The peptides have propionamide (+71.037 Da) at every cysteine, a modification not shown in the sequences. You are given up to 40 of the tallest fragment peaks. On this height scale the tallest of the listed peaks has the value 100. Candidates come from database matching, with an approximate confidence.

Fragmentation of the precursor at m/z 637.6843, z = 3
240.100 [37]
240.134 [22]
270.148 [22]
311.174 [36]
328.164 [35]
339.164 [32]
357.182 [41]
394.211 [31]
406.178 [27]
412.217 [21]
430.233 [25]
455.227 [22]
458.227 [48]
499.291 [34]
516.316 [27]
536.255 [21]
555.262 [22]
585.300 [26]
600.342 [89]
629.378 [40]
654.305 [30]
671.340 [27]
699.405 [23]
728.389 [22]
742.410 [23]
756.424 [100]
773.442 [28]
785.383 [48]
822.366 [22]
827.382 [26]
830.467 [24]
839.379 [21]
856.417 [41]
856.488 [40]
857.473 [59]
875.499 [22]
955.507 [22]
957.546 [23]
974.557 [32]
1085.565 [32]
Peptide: no reliable match
Observed mass: 1910.031 Da

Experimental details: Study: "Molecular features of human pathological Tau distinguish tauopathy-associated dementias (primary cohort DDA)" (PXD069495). The sample analysed here came from Homo sapiens. Conditions of this sample: material: cerebral cortex; clinical group: chronic traumatic encephalopathy; extract: sarkosyl-insoluble fraction. Proteolytic enzyme: trypsin. Instrument used: timsTOF Pro.